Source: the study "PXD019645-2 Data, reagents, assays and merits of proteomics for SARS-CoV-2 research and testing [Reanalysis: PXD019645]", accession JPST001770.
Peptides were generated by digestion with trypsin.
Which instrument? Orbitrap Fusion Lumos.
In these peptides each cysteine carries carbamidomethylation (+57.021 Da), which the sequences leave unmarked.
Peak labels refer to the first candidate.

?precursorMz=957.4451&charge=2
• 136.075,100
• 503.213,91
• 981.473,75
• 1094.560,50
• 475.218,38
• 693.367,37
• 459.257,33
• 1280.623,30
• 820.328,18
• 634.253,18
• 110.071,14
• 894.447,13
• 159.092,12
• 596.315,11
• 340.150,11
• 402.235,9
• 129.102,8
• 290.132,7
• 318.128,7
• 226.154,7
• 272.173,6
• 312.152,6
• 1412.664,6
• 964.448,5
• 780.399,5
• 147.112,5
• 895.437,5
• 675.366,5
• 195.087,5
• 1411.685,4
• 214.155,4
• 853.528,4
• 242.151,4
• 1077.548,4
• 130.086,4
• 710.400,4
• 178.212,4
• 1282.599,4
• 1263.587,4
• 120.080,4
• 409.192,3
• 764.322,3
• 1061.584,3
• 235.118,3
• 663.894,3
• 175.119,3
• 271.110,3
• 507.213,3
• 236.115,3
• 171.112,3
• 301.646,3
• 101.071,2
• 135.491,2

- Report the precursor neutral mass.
  Take the m/z, subtract 1.00728, multiply what remains by 2, and you get 1912.876 Da.

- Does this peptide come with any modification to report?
  Yes. Modification entry: cyclisation to pyroglutamate on the N-terminus.

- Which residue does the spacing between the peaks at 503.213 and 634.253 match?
  They sit 131.040 apart, and that matches methionine (M) (residue mass 131.040).

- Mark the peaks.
  y1 147.112; y4 402.235; y5 459.257; y6 596.315; y7 693.367; y8 780.399; y9 894.447; y10 981.473; y11 1094.560; y12 1280.623; y13 1411.685; b3 340.150; b4 503.213; b5 634.253; b6 820.328; y1-H2O 129.102; y1-NH3 130.086; y10-NH3 964.448; a3 312.152; a4 475.218; int HG 195.087; int PH 235.118; int MW-CO 290.132; int MW 318.128; imm. Q 101.071; imm. H 110.071; imm. Y 136.075; imm. W 159.092

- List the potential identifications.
  (-17.03)-QDLYMWLSNSPHGPSAK
Confidence: firm

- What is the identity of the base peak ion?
  m/z 136.075: imm. Y, the immonium ion of tyrosine.

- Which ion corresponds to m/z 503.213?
  That peak, m/z 503.213, is b4: the first 4 residues (QDLY), charge 1+.

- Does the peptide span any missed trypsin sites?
  Missed cleavages: none.

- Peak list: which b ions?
  b3, b4, b5 and b6.